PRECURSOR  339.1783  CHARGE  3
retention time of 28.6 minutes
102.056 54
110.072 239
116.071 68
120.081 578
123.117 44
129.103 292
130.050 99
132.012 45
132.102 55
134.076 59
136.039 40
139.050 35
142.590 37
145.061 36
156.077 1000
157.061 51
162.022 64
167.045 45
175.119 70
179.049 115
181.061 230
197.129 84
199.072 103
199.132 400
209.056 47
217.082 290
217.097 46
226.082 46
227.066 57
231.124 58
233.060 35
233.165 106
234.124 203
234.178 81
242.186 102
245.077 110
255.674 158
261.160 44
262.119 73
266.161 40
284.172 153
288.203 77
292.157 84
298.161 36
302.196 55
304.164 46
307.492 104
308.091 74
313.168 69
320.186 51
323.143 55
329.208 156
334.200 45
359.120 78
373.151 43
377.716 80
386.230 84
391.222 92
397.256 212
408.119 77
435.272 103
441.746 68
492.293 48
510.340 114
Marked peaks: 156.08 y1 +H; 284.17 y2 +K; 142.59 y2^2+; 397.26 y3 +L; 199.13 y3^2+; 510.34 y4 +I; 255.67 y4^2+; 329.21 y5^2+ +F; 386.23 y6^2+ +N; 245.08 b2 +DE; 359.12 b3 +N; 266.16 y2-H2O; 134.08 y2-NH3^2+; 377.72 y6-NH3^2+; 441.75 y7-H2O^2+; 227.07 b2-H2O; 217.08 a2; 233.17 int. FI-CO; 234.12 int. NF-CO; 242.19 int. LK; 261.16 int. FI; 262.12 int. NF; 102.06 imm. E; 110.07 imm. H; 120.08 imm. F
Match: DENFILKH, probability 99%
Modifications: none; Elemental formula: C46H70N12O14; Precursor mass error: -0.4 ppm; Matched intensity: 61%; Backbone bonds with an ion: 6 of 7; Order not shown by the fragments: D1-E2

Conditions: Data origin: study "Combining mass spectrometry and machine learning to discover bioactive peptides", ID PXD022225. Sample organism: Mus musculus. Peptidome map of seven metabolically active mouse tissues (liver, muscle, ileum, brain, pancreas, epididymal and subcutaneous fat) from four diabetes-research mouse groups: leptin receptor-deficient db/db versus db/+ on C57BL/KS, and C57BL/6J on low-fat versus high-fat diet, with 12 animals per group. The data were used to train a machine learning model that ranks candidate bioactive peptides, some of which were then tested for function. No protease digestion was performed before the peptides were measured. The experiment used HCD for fragmentation.